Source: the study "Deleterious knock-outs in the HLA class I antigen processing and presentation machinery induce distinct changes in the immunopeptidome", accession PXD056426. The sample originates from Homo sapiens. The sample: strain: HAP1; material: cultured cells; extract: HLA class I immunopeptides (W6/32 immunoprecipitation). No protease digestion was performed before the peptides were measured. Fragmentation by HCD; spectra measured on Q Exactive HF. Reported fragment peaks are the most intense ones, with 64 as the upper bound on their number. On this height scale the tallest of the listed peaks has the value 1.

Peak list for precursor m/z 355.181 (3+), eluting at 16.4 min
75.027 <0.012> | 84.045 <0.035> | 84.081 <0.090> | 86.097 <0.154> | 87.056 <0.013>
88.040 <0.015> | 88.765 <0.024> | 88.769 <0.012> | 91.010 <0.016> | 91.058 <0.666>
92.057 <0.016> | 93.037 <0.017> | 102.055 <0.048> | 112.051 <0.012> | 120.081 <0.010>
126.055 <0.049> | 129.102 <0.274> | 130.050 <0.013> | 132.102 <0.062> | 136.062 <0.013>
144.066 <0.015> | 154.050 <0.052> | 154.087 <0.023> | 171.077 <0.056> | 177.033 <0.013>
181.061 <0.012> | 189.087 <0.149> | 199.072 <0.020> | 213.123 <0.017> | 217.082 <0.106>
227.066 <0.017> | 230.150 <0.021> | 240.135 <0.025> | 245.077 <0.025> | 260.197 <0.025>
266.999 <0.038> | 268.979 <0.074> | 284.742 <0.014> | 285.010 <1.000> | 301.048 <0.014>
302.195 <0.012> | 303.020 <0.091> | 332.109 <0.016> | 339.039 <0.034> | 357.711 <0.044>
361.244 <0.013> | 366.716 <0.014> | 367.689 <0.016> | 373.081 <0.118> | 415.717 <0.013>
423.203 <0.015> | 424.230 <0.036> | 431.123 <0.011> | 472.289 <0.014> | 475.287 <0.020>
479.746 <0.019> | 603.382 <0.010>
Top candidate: SEDEKNTKL, 99%
Modified residues: none | Theoretical neutral mass: 1062.5193 Da | Bonds covered: 7 of 8 | Species: Homo sapiens
Peak annotations:
Imm-E-H2O: 84.045
Imm-K-NH3: 84.081
Imm-L/I: 86.097
Imm-N: 87.056
Imm-D: 88.040
Imm-E: 102.055
y1: 132.102
a2: 189.087
b2-H2O: 199.072
b2: 217.082
y2: 260.197
y5++: 302.195
b3: 332.109
y6-H2O++: 357.711
y3: 361.244
y6++: 366.716
y7-NH3++: 415.717
y7++: 424.230
y4: 475.287
y8-H2O++: 479.746
y5: 603.382